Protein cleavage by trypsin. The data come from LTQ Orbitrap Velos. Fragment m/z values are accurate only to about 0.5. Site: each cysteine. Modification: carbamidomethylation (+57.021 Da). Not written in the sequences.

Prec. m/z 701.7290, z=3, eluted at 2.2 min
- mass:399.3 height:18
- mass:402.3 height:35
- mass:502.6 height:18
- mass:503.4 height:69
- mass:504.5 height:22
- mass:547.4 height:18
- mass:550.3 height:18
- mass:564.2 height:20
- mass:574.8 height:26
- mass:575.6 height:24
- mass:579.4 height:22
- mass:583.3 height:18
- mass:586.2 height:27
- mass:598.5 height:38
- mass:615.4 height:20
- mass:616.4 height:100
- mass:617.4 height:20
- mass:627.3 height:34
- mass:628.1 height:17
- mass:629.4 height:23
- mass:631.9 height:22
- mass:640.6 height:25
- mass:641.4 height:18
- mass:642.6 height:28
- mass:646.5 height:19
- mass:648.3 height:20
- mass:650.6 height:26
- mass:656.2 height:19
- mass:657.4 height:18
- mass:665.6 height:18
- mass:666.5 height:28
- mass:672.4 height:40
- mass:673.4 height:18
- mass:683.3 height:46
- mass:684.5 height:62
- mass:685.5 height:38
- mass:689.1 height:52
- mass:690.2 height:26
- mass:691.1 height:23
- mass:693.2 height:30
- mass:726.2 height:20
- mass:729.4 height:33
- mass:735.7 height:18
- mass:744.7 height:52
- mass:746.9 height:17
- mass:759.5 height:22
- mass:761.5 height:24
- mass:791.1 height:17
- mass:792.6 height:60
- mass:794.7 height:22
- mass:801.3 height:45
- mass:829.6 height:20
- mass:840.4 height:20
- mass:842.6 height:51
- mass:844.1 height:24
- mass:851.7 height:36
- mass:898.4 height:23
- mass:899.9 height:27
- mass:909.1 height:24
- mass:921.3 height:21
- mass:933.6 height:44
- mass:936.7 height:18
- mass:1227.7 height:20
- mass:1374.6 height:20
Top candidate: ASGASLELLNTLGFLLTNLR
Conf.: 99%
Alternatives: none found
Modified residues: none
Chemical formula: C94H159N25O29
Calculated monoisotopic mass: 2102.1736 Da
Precursor mass error: -4.0 ppm
Bonds covered: 7 of 19
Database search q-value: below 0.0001
Precursor neutral mass: 2102.165 Da
Order not shown by the fragments: A1-L8, N10-L12, F14-L15, N18-R20
Interpreted peaks:
402.3,y3
503.4,y4
504.5,y4 M+1
586.2,b12(2+)
616.4,y5
617.4,y5 M+1
729.4,b8
735.7,b15-H2O(2+) or y13-H2O(2+)
744.7,y13(2+) or b15(2+)
801.3,b16(2+)
842.6,b9
851.7,b17(2+)
933.6,y8
1227.7,b13